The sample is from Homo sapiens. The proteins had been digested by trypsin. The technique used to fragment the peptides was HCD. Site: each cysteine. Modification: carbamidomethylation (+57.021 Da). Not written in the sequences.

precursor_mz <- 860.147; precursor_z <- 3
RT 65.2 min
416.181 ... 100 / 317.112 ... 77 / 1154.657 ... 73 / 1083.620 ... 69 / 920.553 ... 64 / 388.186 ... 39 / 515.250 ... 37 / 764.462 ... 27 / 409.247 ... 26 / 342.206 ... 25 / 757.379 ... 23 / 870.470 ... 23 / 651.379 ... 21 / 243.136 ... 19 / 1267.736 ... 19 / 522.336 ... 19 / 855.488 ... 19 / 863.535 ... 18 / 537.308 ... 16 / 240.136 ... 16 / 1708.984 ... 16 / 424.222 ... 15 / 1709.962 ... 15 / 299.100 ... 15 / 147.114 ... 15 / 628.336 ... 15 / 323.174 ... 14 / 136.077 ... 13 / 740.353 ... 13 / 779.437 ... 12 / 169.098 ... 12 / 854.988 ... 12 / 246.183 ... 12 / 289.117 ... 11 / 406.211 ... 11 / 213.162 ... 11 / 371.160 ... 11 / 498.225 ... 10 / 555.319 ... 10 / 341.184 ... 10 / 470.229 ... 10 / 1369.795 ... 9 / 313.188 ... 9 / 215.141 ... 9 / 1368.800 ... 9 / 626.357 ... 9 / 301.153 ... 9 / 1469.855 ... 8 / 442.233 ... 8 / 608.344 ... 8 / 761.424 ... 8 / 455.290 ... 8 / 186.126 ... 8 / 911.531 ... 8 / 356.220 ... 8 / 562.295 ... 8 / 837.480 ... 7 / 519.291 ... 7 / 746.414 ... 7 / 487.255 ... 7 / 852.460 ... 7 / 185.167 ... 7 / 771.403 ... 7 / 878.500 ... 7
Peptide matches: {"DSNVVLEIPAATTIAYGVIELYVK": "99%"}
Modified residues: none
Molecular formula: C119H192N26O37
Cleavages seen: 18 of 23
Protein: Gasdermin-E (GSDME, O60443)
Organism: Homo sapiens
Measured neutral mass: 2577.419 Da
Peak assignments: 136.077 (immonium Y), 147.114 (y1+), 169.098 (internal-PA), 185.167 (internal-VL-CO), 213.162 (internal-VL), 215.141 (internal-TI), 240.136 (internal-PAA), 243.136 (internal-LE), 246.183 (y2+), 289.117 (a3+), 299.100 (b3-H2O+), 301.153 (internal-SNV), 313.188 (internal-NVV), 317.112 (b3+), 341.184 (internal-PAAT), 342.206 (internal-VLE), 356.220 (internal-LEI), 388.186 (a4+), 409.247 (y3+), 416.181 (b4+), 442.233 (internal-PAATT), 455.290 (internal-VLEI), 487.255 (a5+), 498.225 (b5-NH3+), 515.250 (b5+), 522.336 (y4+), 555.319 (internal-PAATTI), 628.336 (b6+), 651.379 (y5+), 740.353 (b7-NH3+), 757.379 (b7+), 764.462 (y6+), 852.460 (b8-H2O+), 854.988 (y16++), 855.488 (y16++ isotope), 863.535 (y7+), 870.470 (b8+), 911.531 (y17++), 920.553 (y8+), 1083.620 (y9+), 1154.657 (y10+), 1267.736 (y11+), 1368.800 (y12+), 1369.795 (y12+ isotope), 1708.984 (y16+)